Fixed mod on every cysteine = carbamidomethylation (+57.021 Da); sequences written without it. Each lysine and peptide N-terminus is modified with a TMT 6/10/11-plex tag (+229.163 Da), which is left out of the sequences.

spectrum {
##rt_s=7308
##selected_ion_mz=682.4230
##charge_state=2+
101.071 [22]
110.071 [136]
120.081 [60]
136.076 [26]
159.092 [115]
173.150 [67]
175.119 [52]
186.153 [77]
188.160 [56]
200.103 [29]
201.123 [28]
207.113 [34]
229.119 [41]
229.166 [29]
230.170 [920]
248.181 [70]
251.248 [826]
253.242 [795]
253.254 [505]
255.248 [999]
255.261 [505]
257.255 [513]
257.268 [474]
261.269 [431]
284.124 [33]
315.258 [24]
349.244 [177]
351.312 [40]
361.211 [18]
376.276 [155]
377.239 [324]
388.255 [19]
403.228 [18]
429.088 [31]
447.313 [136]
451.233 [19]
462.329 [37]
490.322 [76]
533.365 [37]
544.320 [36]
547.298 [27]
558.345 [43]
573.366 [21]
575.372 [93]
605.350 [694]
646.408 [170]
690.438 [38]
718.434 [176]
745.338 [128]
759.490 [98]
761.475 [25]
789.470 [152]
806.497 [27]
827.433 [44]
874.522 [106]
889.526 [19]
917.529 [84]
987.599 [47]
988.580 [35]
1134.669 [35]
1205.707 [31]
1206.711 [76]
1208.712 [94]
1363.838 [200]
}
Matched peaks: 376.276: y1 +K | 447.313: y2 +A | 575.372: y3 +Q | 646.408: y4 +A | 759.490: y5 +I | 874.522: y6 +D | 987.599: y7 +I | 377.239: b1 +F | 490.322: b2 +I | 605.350: b3 +D | 718.434: b4 +I | 789.470: b5 +A | 917.529: b6 +Q | 558.345: y3-NH3 | 349.244: a1 | 462.329: a2 | 690.438: a4 | 761.475: a5 | 1363.838: p | 101.071: imm(Q) | 120.081: imm(F) | 230.170: intact tag
Candidates: {"FIDIAQAK": 0.99}
Molecular formula: C58[13C]8H108N12[15N]2O16; Precursor error: +2.8 ppm; Bonds covered: 7 of 7; Order taken from the database: none

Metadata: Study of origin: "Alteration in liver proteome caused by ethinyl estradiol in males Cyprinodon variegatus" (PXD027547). Sample origin: Cyprinodon variegatus. Protein cleavage by trypsin. Mass spectrometer used: LTQ Orbitrap Elite.